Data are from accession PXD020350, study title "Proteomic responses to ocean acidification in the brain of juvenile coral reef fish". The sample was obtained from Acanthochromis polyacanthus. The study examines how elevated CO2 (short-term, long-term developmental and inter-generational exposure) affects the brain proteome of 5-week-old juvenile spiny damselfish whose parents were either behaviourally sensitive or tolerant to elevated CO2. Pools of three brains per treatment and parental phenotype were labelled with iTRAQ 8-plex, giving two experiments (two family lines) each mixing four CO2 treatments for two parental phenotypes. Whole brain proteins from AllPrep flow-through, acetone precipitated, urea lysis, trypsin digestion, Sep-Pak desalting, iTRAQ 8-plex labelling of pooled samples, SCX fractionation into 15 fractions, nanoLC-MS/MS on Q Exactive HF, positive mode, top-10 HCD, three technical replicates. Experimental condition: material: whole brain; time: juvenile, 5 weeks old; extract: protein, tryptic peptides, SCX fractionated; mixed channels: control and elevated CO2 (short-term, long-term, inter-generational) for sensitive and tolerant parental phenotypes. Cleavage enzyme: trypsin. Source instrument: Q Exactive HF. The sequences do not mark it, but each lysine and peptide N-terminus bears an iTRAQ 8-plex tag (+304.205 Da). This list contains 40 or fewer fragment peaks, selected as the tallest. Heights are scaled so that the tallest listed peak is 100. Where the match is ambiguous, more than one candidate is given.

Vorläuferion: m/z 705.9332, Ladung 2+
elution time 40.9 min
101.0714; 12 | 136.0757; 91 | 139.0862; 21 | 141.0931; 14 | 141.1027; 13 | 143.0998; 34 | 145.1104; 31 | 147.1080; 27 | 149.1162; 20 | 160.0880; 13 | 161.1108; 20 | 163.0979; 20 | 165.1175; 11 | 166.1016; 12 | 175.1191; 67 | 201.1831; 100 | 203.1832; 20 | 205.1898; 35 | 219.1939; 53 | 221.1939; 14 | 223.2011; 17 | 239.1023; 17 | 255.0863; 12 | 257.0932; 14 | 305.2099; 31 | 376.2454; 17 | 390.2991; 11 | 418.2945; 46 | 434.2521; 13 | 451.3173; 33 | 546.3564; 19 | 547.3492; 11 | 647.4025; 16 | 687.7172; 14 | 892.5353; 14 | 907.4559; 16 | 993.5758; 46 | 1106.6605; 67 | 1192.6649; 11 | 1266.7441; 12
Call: LTQILSYLR [99%]
Modifications: only the fixed ones | Formula: C58[13C]7H111N16[15N]O17 | Share of listed intensity explained: 28% | Source protein: IK cytokine (A0A3Q1GME0) | Residues: 280-288 | Organism: Acanthochromis polyacanthus | Stretches of unproven order: I4-L8
Peak labels: immonium Q 101.07, immonium Y 136.08, y1 175.12, a1 390.30, b1 418.29, b3 647.40, y7 892.54, y8 993.58